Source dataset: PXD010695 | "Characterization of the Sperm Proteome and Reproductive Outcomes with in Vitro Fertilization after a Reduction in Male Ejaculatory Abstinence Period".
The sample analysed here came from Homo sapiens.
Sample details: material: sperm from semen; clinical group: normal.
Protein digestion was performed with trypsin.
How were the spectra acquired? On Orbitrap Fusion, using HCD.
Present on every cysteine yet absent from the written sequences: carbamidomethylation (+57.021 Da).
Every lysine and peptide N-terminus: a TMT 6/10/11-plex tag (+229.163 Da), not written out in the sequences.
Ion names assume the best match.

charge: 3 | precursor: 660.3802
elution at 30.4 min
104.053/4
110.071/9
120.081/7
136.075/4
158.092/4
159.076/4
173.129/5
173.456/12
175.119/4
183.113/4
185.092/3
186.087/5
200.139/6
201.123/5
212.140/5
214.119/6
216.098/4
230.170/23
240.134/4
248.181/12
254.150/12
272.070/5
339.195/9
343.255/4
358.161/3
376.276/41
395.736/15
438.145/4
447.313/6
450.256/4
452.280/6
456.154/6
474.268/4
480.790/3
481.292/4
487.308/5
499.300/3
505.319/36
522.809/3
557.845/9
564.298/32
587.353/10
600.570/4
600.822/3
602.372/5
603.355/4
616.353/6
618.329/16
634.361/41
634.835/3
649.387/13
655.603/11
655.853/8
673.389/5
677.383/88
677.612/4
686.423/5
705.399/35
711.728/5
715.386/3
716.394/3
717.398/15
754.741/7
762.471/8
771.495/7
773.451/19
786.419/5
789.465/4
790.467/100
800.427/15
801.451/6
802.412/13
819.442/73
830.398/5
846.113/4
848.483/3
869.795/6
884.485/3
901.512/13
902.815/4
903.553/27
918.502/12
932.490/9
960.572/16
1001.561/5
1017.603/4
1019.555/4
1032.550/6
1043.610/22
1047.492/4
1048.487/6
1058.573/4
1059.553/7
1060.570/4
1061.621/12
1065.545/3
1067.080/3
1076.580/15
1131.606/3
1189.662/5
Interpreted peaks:
136.08  immonium Y
158.09  int(NA-CO)
159.08  int(GT)
173.13  int(TV-CO)
183.11  int(TV-H2O)
186.09  int(NA)
201.12  int(TV)
214.12  int(VN)
230.17  intact tag
376.28  y1
450.26  b2
487.31  y2-H2O
505.32  y2
564.30  b3
616.35  y3-H2O
634.36  y3
649.39  a4
677.38  b4
705.40  y4
762.47  a5
790.47  b5
802.41  y5-NH3
819.44  y5
903.55  b6
918.50  y6
960.57  b7
1019.56  y7
1043.61  b8-H2O
1058.57  y8-H2O
1059.55  y8-NH3
1061.62  b8
1076.58  y8
1189.66  y9
What it could be:
1. GYNLLLGTVNAEEK | 99%
Modifications: only the fixed ones
Formula: C83[13C]8H149N19[15N]2O27
Monoisotopic mass: 1978.1141 Da
Mass error: +2.4 ppm
Share of listed intensity explained: 62%
Cleavages seen: 12 of 13
Protein: Dynein axonemal heavy chain 3 (DNAH3, Q8TD57)